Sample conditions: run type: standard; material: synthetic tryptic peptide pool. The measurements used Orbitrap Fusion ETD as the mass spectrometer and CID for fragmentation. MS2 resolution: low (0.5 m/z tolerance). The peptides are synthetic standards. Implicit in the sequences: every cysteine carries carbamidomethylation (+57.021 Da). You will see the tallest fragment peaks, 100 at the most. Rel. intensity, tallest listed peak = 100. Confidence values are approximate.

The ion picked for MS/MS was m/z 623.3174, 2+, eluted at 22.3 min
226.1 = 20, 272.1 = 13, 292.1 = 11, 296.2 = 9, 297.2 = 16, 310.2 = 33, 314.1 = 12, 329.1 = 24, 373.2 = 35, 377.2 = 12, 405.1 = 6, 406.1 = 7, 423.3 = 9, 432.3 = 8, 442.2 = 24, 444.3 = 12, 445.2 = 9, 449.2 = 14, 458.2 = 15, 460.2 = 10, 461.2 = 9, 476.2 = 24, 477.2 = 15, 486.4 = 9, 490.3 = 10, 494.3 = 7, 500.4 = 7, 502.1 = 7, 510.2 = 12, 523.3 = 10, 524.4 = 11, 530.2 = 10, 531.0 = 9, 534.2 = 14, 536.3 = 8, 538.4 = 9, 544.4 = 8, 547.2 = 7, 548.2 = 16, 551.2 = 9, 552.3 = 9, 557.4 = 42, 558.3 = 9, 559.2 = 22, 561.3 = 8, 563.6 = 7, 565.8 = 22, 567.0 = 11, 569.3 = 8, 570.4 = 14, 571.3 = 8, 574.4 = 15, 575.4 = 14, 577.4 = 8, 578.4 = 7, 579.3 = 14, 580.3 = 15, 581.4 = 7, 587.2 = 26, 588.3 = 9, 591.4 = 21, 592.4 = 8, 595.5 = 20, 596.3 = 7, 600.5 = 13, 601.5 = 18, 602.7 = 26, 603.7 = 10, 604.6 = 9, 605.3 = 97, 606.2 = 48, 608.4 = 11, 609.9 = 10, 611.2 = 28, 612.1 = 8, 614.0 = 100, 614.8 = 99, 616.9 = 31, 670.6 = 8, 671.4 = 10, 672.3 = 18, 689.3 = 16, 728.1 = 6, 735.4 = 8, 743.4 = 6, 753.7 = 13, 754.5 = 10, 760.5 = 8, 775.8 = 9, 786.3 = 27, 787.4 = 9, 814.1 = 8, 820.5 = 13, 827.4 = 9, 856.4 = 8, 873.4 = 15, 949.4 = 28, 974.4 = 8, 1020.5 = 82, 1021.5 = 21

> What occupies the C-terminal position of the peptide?
Arginine, R.

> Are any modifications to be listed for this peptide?
No reportable modification.

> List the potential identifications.
1) PQAYNDAITPR (near certain)

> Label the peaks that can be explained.
226.1 (b2), 272.1 (y2), 297.2 (b3), 373.2 (y3), 432.3 (a4), 442.2 (b4-H2O), 460.2 (b4), 486.4 (y4), 557.4 (y5), 558.3 (y5 iso1), 614.0 (p-H2O^2), 672.3 (y6), 689.3 (b6), 743.4 (b7-NH3), 760.5 (b7), 786.3 (y7), 787.4 (y7 iso1), 856.4 (b8-NH3), 873.4 (b8), 949.4 (y8), 974.4 (b9), 1020.5 (y9), 1021.5 (y9 iso1)

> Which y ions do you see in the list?
y2, y3, y4, y5, y6, y7, y8 and y9.